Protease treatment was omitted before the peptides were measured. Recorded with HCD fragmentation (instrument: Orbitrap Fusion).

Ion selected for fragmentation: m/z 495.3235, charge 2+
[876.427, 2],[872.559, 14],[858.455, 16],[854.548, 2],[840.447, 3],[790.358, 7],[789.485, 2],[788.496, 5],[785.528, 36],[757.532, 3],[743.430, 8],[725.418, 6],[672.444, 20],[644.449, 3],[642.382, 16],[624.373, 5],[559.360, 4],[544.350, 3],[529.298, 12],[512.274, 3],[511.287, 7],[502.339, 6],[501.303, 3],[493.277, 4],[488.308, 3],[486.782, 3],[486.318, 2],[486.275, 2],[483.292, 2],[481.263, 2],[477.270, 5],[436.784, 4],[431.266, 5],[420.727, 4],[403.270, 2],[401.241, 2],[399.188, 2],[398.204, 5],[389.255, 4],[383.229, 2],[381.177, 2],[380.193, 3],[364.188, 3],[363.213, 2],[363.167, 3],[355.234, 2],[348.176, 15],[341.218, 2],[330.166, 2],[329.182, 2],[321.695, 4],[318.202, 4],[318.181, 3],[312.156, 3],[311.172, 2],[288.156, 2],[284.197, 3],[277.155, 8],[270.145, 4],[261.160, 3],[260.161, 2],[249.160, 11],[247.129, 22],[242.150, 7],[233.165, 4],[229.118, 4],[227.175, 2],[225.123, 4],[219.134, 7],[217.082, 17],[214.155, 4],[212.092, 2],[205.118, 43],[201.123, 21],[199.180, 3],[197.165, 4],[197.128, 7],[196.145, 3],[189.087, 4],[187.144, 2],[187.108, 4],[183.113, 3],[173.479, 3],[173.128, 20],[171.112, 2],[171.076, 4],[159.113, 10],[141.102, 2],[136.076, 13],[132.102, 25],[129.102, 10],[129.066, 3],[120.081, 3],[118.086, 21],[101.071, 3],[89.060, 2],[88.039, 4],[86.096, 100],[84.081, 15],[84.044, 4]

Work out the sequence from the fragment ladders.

The precursor has m/z 495.3235 and charge 2+, which gives a neutral mass of 988.632 Da.

y series, C-terminal residue first, counted from water plus a proton (19.018):
y1 118.086: +99.068 = V
y2 205.118: +87.032 = S
y3 318.202: +113.084 = L/I
y5 488.308: +170.106 = a gap consistent with A + V, or G + L/I
From the final y ion to the whole peptide (MH+): 501.33 = a stretch of undetermined residues

b series, N-terminal end first, starting from the mass of a proton (1.007):
b? 389.255: +388.248 = a stretch of undetermined residues
b? 502.339: +113.084 = L/I
b? 559.360: +57.021 = G
b? 672.444: +113.084 = L/I
b? 785.528: +113.084 = L/I
b? 872.559: +87.031 = S
Step from the last b ion to MH+ less water: 99.07 = V

The steps fix [388.248]LGLLSV, where a mass stands for residues that they leave open. Mass does not tell L from I, so L stands for either.

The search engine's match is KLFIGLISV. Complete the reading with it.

The gap of 388.248 is KLF, calculated 388.247.
Calculated mass 988.632 Da; observed 988.632 Da.

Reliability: 99%
Ions assigned: 84.08 immonium K-NH3, 86.10 immonium L/I, 118.09 y1+, 120.08 immonium F, 187.11 y2-H2O+, 205.12 y2+, 284.20 internal-IGL, 318.18 internal-FIG, 318.20 y3+, 389.26 b3+, 431.27 internal-LFIG, 436.78 b8++, 486.32 p-H2O++, 488.31 y5+, 502.34 b4+, 559.36 b5+, 644.45 a6+, 672.44 b6+, 757.53 a7+, 785.53 b7+, 854.55 b8-H2O+, 872.56 b8+